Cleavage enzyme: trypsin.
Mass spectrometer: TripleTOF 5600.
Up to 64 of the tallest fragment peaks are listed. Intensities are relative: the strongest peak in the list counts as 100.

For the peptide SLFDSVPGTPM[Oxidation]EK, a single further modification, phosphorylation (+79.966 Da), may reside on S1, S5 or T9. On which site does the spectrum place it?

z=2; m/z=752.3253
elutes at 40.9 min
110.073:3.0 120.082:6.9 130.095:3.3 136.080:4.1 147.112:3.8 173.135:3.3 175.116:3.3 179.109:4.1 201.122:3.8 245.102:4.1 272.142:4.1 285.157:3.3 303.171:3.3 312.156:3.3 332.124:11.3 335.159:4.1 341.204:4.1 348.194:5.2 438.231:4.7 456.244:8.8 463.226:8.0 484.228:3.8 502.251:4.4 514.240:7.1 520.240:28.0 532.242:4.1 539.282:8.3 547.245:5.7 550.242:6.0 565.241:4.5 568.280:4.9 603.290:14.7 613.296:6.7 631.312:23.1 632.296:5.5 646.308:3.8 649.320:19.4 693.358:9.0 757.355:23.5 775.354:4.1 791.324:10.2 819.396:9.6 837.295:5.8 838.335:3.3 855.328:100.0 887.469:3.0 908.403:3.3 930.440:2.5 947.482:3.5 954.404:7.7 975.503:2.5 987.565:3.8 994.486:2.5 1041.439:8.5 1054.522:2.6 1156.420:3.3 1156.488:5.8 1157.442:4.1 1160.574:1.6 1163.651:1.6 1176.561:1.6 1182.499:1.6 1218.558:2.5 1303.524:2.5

The modification must be on T9, not on S5, to fit b6+ at 649.320, y7+ at 855.328 and y8+ at 954.404. On the basis of b6+ at 649.320, y7+ at 855.328 and y9+ at 1041.439, the site that fits is T9, not S1. Modification site T9, peptide SLFDSVPGT[Phospho]PM[Oxidation]EK.

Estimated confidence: 0.99
Assignments: imm. F (120.082), y1+ (147.112), b2+ (201.122), b3+ (348.194), y4-CH4SO+ (456.244), b4+ (463.226), y4+ (520.240), b5-H2O+ (532.242), b5+ (550.242), y5-H3PO4+ (603.290), b6-H2O+ (631.312), b6+ (649.320), y7-H3PO4+ (757.355), y7+ (855.328), y8+ (954.404), y9+ (1041.439), y11+ (1303.524)